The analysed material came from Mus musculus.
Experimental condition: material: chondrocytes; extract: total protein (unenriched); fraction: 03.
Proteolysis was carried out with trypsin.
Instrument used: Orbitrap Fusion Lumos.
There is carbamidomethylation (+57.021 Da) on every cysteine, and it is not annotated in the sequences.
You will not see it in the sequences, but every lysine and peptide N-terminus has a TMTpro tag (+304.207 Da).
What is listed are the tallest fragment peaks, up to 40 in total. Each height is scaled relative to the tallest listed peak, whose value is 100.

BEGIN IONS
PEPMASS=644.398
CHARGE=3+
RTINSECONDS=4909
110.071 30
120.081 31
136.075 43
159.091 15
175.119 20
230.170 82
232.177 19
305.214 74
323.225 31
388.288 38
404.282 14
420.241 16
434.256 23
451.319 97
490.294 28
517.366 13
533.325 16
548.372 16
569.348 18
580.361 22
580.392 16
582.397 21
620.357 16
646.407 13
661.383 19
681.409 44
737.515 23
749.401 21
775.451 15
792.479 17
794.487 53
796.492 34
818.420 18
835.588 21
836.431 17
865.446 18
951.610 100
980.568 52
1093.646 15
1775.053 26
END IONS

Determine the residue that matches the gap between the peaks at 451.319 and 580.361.
Difference 129.042, in line with glutamate (E) (residue mass 129.043).

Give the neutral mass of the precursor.
Applying (m/z − 1.00728) × 3 yields 1930.172 Da.

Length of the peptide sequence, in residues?
8 residues long.

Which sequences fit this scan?
KVDWLTEK 0.99

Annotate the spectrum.
| m/z | ion |
|---|---|
| 451.319 | y1+ |
| 580.361 | y2+ |
| 681.409 | y3+ |
| 794.487 | y4+ |
| 980.568 | y5+ |
| 737.515 | b1+ |
| 951.610 | b3+ |
| 569.348 | b4++ |
| 159.091 | immonium W |
| 305.214 | cleaved tag |

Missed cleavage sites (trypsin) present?
No cut occurred after K1, so the count is 1.

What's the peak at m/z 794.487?
The peak at m/z 794.487 is assigned to y4+, which represents the last 4 residues (LTEK), charge 1+.

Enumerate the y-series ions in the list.
y1, y2, y3, y4 and y5.